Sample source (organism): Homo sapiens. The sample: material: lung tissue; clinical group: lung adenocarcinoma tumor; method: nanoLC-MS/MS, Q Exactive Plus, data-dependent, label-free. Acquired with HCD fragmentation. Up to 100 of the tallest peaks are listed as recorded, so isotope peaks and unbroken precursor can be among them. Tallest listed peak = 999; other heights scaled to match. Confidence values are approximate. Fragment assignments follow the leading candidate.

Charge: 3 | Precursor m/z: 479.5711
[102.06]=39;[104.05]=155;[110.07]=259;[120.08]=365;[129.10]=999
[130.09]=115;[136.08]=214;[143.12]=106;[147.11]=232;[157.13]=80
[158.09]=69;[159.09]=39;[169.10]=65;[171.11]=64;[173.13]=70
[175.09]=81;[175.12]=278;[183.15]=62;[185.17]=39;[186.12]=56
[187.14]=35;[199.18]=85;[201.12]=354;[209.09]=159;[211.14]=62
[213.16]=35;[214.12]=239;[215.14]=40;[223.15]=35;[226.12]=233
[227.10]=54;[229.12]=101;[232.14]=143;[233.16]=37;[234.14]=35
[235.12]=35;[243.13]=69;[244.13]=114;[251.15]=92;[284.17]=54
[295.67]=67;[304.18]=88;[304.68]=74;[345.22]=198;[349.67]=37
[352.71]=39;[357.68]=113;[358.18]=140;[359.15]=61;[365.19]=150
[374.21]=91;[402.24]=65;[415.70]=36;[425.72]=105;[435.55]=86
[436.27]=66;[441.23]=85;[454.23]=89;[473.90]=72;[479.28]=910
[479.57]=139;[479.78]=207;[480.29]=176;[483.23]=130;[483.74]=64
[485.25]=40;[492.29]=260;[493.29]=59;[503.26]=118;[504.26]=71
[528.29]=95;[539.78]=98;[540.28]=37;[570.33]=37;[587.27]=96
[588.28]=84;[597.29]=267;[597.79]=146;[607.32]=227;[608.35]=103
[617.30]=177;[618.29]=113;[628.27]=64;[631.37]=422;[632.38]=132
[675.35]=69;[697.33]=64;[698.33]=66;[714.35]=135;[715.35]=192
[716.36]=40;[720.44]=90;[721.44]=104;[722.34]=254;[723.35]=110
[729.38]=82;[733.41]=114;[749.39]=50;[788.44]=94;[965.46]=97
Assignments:
mz,ion
120.08,imm F
158.09,y1-NH3
175.12,y1
226.12,b2-H2O
227.10,b2-NH3
232.14,y2
244.13,b2
345.22,y3
349.67,b6-NH3 2+
358.18,b6 2+
359.15,b3
415.70,b7 2+
425.72,y7 2+
441.23,y11 3+
454.23,b4-H2O
473.90,precursor-NH3 3+
479.57,precursor 3+
483.23,y8 2+
483.74,y8 2+ M+1
492.29,y4
493.29,y4 M+1
539.78,y9 2+
540.28,y9 2+ M+1
587.27,b5
588.28,y10-H2O 2+
597.29,y10 2+
597.79,y10 2+ M+1
607.32,y5
698.33,b6-NH3
715.35,b6
716.36,b6 M+1
722.34,y6
723.35,y6 M+1
965.46,y8
ID: DKDLDKDDFLGR (0.99)
Elemental formula: C61H97N17O23; Monoisotopic mass: 1435.6943 Da; Matched intensity: 34%; Taxon: Homo sapiens; Observed mass: 1435.691 Da